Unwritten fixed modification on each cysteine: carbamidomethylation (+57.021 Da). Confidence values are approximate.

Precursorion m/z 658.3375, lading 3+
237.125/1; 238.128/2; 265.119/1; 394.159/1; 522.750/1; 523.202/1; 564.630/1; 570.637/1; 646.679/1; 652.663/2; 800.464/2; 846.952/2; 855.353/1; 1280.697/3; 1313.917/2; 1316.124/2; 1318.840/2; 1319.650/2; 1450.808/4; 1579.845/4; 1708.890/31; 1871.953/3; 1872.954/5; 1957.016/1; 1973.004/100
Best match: TYEEGLK[hydroxyisobutyryl]HEANNLQLK 40%; alternatively another sequence or form 60%
Neutral mass: 1971.991 Da
Marked peaks: 237.13 is a2; 265.12 is b2; 394.16 is b3; 522.75 is b8(2+); 523.20 is b4; 652.66 is precursor-NH3(3+); 800.46 is y7; 1280.70 is y10; 1450.81 is y12; 1579.85 is y13; 1708.89 is y14; 1871.95 is y15; 1872.95 is y15 13C; 1973.00 is precursor

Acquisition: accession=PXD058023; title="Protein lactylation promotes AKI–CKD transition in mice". The sample originates from Mus musculus. Experimental condition: material: kidney. Proteins were subjected to digestion with trypsin. The experiment used timsTOF Pro as its mass spectrometer. Peaks come from MaxQuant's processed lists, in which most multiply charged fragments are given as 1+.